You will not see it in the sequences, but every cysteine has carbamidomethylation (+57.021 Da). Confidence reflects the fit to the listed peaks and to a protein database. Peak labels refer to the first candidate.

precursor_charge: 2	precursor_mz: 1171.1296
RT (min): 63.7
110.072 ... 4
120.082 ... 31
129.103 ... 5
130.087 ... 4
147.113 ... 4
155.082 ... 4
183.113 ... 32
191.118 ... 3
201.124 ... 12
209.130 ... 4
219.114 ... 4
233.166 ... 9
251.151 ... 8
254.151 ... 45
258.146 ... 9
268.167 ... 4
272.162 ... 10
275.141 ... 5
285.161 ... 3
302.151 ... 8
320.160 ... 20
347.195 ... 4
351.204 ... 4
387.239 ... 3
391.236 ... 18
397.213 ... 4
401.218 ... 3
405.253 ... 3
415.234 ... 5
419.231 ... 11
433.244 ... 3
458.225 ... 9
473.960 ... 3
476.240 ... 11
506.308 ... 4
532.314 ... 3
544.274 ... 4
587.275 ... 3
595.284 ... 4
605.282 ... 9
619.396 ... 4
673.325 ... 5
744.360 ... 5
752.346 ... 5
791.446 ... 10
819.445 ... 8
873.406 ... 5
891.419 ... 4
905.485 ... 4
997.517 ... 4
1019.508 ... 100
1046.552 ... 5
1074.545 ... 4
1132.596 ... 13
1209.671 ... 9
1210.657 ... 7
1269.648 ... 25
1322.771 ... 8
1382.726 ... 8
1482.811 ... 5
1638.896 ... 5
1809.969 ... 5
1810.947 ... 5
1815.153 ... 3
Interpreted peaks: y9 at 1019.508; b3-H2O at 254.151; b2-H2O at 183.113; Imm-F at 120.082; y11 at 1269.648; int TAF at 320.160; a4 at 391.236; y10 at 1132.596; b2 at 201.124; b4 at 419.231; y4 at 476.240; b3 at 272.162; y4-H2O at 458.225; y5 at 605.282; y2-H2O at 258.146; b12 at 1209.671; int IH at 251.151; b13 at 1322.771; int TAF-H2O at 302.151; y15++ at 819.445; y12 at 1382.726; int PGLFEE at 673.325; y6 at 752.346; y1-H2O at 129.103; int PGLF at 415.234; b8-NH3 at 744.360; y17 at 1809.969; int AF at 219.114; Imm-H at 110.072; int LPG at 268.167; y1 at 147.113; y3 at 347.195; int PG at 155.082; y1-NH3 at 130.087; y17++ at 905.485; int TAFI at 433.244; y5-H2O at 587.275; int AF-CO at 191.118; b5 at 532.314; b4-H2O at 401.218
Assignment: VTAFIGN(deam)GVVIHLPGLFEEAEK
Reliability: confident, 99%
Elemental formula: C109H169N25O32
Calculated mass: 2340.2365 Da
Mass error: +3.5 ppm
Explained intensity: 81%
Cleavages seen: 14 of 21
Protein match: Adenylosuccinate synthetase isozyme 2 (ADSS2, P30520)
Residues: 91-112
Precursor neutral mass: 2340.245 Da

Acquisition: Species of origin: Homo sapiens. The data were collected using HCD fragmentation.